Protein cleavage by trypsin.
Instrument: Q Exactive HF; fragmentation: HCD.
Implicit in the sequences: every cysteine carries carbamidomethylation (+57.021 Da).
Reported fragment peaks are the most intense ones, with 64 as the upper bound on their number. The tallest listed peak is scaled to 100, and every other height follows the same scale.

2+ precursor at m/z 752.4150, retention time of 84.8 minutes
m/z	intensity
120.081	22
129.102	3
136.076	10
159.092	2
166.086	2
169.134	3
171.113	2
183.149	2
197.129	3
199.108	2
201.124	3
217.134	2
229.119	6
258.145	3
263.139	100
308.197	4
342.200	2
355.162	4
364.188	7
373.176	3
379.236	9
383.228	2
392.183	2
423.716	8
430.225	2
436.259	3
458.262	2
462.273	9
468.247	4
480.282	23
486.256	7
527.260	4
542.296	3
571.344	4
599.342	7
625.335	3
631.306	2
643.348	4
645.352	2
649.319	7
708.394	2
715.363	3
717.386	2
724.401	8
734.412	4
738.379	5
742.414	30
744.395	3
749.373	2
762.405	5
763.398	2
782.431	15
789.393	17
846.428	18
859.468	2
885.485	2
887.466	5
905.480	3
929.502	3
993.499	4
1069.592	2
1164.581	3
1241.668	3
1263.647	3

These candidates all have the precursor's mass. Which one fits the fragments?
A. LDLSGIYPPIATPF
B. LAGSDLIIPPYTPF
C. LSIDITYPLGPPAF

Answer: A

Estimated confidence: good, 90%
Peak labels: y1 166.086, y2 263.139, y3 364.188, y6 645.352, y7 742.414, y8 905.480, b2 229.119, b3 342.200, b5 486.256, b6 599.342, b7 762.405, b8 859.468, b10 1069.592, b12 1241.668, y7-H2O 724.401, y8-H2O 887.466, b5-H2O 468.247, b7-H2O 744.395, a2 201.124, a5 458.262, a6 571.344, a7 734.412, int GI 171.113, int TP 199.108, int LSG 258.145, int PPI 308.197, int PPIA 379.236, int PIAT 383.228, int PPIAT 480.282, imm F 120.081, imm Y 136.076